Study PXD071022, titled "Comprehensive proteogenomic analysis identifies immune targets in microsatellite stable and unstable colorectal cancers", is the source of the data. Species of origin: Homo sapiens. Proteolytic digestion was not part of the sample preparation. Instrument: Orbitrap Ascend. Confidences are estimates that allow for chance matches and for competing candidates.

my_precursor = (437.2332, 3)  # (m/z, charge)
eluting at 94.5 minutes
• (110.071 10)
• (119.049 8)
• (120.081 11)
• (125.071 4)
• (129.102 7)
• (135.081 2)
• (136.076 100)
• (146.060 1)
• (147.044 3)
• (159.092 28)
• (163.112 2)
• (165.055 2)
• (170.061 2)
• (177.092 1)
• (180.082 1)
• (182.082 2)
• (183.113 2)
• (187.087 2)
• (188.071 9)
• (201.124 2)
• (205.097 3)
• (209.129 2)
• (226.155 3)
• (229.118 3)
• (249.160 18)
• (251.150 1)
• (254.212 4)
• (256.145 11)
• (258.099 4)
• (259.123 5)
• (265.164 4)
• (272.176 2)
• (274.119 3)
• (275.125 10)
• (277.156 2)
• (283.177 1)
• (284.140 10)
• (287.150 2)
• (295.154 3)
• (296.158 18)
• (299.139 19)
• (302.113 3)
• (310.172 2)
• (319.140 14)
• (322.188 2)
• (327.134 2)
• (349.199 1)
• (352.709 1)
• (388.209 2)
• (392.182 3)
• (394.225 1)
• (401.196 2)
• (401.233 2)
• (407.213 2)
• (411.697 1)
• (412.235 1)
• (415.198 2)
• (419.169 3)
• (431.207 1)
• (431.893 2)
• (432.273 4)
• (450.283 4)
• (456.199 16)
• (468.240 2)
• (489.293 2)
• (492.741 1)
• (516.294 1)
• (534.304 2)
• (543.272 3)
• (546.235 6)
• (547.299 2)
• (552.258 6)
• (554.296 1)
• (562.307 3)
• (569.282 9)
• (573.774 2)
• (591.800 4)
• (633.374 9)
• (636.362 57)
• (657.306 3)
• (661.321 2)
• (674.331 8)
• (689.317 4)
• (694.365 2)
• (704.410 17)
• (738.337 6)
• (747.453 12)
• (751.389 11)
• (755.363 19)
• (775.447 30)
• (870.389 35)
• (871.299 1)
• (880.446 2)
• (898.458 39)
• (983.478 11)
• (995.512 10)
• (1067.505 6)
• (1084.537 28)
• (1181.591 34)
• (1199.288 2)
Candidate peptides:
#1 KPWFDFRKW [high]
Chemical formula: C67H88N16O12
Precursor error: +0.8 ppm
Share of listed intensity explained: 32%
Bonds covered: 7 of 8
Source protein: TATA box-binding protein-associated factor RNA polymerase I subunit B (TAF1B, Q53T94)
Taxon: Homo sapiens
Order not shown by the fragments: R7-K8
Fragment matches:
120.081 imm F
159.092 imm W
187.087 y1-H2O
205.097 y1
209.129 b2-NH3
226.155 b2
310.172 y4-NH3++
394.225 b3-H2O
412.235 b3
431.207 internal-PWF
432.273 internal-FRK
489.293 y3
546.235 internal-PWFD
547.299 internal-DFRK
636.362 y4
657.306 b5-NH3
674.331 b5
751.389 y5
880.446 y6-H2O
898.458 y6
1067.505 y7-NH3
1084.537 y7
1181.591 y8
Probably co-isolated: YYLDWIHHY, 3+, precursor 437.21. Ions: y1 182.082, y2 319.140, b2 327.134, y3 456.199, y4 569.282, y5 755.363, y6 870.389, y7 983.478